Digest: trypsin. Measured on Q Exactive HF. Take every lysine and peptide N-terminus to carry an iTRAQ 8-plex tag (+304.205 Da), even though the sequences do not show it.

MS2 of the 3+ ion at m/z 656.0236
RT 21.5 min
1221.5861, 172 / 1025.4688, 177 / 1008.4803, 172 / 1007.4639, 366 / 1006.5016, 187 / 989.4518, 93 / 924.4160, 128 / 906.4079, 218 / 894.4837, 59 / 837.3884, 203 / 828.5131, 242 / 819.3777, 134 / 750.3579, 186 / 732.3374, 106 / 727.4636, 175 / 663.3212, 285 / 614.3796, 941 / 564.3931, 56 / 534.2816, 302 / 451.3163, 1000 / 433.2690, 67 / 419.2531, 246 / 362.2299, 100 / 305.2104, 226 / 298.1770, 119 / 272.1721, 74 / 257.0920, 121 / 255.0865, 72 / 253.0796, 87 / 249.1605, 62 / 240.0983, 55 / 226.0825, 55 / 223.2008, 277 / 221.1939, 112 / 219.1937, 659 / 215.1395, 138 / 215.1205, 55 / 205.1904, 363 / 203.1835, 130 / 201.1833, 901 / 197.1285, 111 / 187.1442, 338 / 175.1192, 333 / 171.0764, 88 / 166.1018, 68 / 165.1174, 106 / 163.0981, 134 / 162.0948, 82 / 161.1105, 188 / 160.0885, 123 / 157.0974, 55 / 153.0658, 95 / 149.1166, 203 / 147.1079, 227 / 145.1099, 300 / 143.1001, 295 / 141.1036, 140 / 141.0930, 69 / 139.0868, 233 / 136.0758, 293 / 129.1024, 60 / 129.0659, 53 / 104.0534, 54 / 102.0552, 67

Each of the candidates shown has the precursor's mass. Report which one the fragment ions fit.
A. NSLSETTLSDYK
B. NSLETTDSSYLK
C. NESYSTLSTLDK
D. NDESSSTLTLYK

Candidate D, NDESSSTLTLYK. How many b and y ions match? 3 for A, 4 for B, 2 for C and 11 for D.

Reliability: 99%
Peak identities: y1+ = 451.3163, y2+ = 614.3796, b7-H2O+ = 1007.4639, internal-TL-CO = 187.1442, b2+ = 534.2816, imm(Y) = 136.0758, b3+ = 663.3212, b1+ = 419.2531, y4+ = 828.5131, intact tag = 305.2104, b6-H2O+ = 906.4079, b5+ = 837.3884, b4+ = 750.3579, b7+ = 1025.4688, y3+ = 727.4636, b9-H2O+ = 1221.5861, internal-TL = 215.1395, b5-H2O+ = 819.3777, b6+ = 924.4160, internal-TL-H2O = 197.1285, b4-H2O+ = 732.3374, imm(E) = 102.0552